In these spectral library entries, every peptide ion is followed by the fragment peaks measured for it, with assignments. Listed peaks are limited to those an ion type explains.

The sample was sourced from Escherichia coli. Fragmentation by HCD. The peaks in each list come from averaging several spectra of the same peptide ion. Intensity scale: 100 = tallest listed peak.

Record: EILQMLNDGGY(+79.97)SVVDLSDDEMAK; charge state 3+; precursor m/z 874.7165
1308.5880 | 21.5 = y12
1122.4972 | 82.3 = y10
1023.4296 | 100.0 = y9
908.4031 | 52.7 = y8
795.3185 | 81.4 = y7
728.4008 | 20.3 = b6
708.2879 | 38.2 = y6
597.3091 | 25.9 = b5-18
484.2759 | 20.2 = b4
466.2654 | 18.5 = b4-18
349.1898 | 33.8 = y3
243.1339 | 44.3 = b2
218.1499 | 20.6 = y2
215.1392 | 51.4 = a2
201.1230 | 22.1 = y2-17
ID confidence: high
Also possible: EILQMLNDGGYS(+79.97)VVDLSDDEMAK: very low

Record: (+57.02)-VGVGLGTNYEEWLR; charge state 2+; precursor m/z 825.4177
1493.7344 | 13.2 = y13
1436.7130 | 8.1 = y12
1337.6475 | 39.8 = y11
1280.6271 | 8.9 = y10
1167.5421 | 46.2 = y9
1149.5284 | 4.5 = y9-18
1110.5198 | 9.8 = y8
1009.4724 | 8.7 = y7
895.4309 | 16.3 = y6
732.3666 | 6.3 = y5
603.3241 | 6.0 = y4
474.2816 | 8.2 = y3
370.2080 | 35.7 = b4
313.1864 | 17.0 = b3
288.2027 | 4.0 = y2
285.1916 | 3.6 = a3
214.1184 | 100.0 = b2
186.1236 | 14.7 = a2
175.1189 | 13.1 = y1
171.1126 | 2.8 = internal-GL
159.0915 | 6.9 = imm(W)
143.1177 | 4.4 = internal-GL-28
136.0756 | 8.1 = imm(Y)
129.1023 | 83.3 = a1
ID confidence: very high

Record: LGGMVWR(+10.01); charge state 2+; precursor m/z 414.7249
715.3565 | 100.0 = y6
658.3349 | 28.6 = y5
601.3132 | 6.2 = y4
470.2739 | 24.1 = y3
371.2053 | 25.8 = y2
345.1581 | 11.6 = internal-GGMV
286.1541 | 10.5 = internal-VW
258.1593 | 7.8 = internal-VW-28
246.0899 | 46.1 = internal-GGM
228.1336 | 20.3 = b3
189.0687 | 11.6 = internal-GM
185.1268 | 79.6 = y1
171.1123 | 31.6 = b2
161.0739 | 6.9 = internal-GM-28
159.0913 | 54.5 = imm(W)
143.1175 | 19.3 = a2
104.0529 | 66.6 = imm(M)
ID confidence: very high

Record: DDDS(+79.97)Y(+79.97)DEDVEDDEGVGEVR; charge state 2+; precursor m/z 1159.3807
1104.4749 | 22.3 = y10
975.4318 | 26.2 = y9
860.4089 | 27.1 = y8
745.3832 | 29.4 = y7
658.1392 | 21.7 = b5-98
616.3402 | 91.2 = y6
559.3178 | 25.5 = y5
460.2508 | 100.0 = y4
346.0870 | 16.5 = b3
274.1869 | 58.9 = y2
231.0609 | 24.9 = b2
216.0417 | 19.5 = imm(Y(ph))
175.1188 | 62.3 = y1
ID confidence: very high

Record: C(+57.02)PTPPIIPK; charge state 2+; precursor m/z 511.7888
765.4857 | 6.7 = y7
666.3289 | 11.1 = b6
664.4399 | 40.5 = y6
648.3098 | 8.7 = b6-18
567.3838 | 13.4 = y5
359.1378 | 27.9 = b3
357.2483 | 9.1 = y3
332.7218 | 16.4 = y6^2
308.1977 | 33.6 = internal-PPI
258.0907 | 15.4 = b2
244.1659 | 100.0 = y2
226.1549 | 29.0 = y2-18
147.1129 | 39.3 = y1
133.0427 | 14.1 = a1
130.0864 | 18.4 = y1-17
129.1024 | 62.4 = y1-18
ID confidence: very high